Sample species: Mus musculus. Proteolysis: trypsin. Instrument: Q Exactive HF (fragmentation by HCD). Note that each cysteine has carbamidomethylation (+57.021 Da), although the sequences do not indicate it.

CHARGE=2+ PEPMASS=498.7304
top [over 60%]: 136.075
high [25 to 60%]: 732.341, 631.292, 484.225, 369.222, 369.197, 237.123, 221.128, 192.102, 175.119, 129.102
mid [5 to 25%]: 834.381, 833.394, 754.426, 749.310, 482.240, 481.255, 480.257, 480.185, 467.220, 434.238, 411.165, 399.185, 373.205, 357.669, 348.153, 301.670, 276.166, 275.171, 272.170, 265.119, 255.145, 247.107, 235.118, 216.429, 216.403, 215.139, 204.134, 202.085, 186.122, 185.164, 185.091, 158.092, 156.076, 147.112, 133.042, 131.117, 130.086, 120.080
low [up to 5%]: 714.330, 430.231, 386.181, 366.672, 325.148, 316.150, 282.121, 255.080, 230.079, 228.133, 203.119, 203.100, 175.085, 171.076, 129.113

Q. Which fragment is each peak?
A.
  175.119 y1 +R
  369.197 y3 +GH
  484.225 y4 +D
  631.292 y5 +F
  316.150 y5^2+
  732.341 y6 +T
  366.672 y6^2+
  833.394 y7 +T
  265.119 b2 +YT
  158.092 y1-NH3
  714.330 y6-H2O
  357.669 y6-H2O^2+
  247.107 b2-H2O
  348.153 b3-H2O
  237.123 a2
  185.091 internal-TT-H2O
  203.100 internal-TT
  120.080 immonium F
  129.113 immonium R
  136.075 immonium Y

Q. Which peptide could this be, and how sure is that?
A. YTTFDGHR
Reliability: secure, 99%
Runners-up: none in contention

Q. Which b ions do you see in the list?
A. b2.

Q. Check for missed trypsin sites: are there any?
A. No missed sites.

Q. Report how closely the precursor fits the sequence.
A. Compared with the calculated m/z (498.7303), the error amounts to +0.2 ppm.

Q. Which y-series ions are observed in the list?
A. y1, y3, y4, y5, y6 and y7.